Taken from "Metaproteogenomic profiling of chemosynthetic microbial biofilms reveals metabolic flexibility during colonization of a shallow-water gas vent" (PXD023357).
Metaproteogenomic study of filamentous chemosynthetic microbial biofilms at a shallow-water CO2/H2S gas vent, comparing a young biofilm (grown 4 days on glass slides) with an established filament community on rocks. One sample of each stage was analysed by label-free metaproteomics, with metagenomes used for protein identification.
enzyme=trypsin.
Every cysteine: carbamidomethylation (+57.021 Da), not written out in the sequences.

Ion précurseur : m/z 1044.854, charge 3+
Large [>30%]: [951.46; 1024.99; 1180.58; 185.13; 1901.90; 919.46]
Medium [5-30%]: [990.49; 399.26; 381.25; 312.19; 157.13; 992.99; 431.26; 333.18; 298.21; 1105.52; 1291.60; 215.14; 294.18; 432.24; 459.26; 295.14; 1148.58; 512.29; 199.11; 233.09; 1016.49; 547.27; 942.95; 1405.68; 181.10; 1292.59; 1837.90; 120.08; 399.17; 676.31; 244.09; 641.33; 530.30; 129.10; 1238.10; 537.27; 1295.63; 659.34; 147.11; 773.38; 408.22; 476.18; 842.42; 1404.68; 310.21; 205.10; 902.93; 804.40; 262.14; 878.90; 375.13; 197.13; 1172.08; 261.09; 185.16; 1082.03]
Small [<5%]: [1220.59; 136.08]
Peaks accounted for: -
Rank 1: none found